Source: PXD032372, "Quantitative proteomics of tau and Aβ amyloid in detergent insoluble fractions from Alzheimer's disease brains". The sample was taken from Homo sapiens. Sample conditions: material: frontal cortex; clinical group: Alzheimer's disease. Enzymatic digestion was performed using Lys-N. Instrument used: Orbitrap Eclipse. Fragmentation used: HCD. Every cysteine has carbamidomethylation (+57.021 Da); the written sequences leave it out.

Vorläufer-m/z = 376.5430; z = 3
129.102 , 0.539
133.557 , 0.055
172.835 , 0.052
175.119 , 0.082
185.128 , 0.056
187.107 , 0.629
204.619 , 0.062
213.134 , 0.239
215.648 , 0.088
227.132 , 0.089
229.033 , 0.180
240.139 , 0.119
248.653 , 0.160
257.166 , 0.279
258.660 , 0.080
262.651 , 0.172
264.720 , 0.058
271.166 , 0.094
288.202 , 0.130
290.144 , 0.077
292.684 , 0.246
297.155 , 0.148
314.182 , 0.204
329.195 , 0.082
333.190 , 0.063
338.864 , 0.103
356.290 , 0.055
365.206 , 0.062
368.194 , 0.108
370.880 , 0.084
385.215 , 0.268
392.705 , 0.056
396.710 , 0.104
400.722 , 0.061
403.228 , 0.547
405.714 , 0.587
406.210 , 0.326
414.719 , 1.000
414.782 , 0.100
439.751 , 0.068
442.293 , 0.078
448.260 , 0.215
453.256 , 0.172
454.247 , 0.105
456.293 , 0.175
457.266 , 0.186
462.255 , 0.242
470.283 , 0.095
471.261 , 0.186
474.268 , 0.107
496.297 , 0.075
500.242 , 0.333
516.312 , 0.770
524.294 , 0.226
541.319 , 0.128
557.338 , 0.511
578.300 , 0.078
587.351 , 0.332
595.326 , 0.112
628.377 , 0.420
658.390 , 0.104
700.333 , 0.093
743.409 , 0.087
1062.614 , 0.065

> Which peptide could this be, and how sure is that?
KGQAN(deam)ATRIPA, probability 0.99

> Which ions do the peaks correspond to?
187.107,y_2
297.155,b_3-17
314.182,b_3
329.195,internal ATR
368.194,b_4-17
385.215,b_4
405.714,b_8-18(2+)
406.210,b_8-17(2+)
414.719,b_8(2+)
456.293,y_4
462.255,b_9-18(2+)
471.261,b_9(2+)
500.242,b_5
557.338,y_5
628.377,y_6
743.409,y_7

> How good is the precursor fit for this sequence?
Referenced to the computed m/z of 376.5438, the error is -2.0 ppm.

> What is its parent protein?
Microtubule-associated protein tau (MAPT, P10636), residues 480 to 490.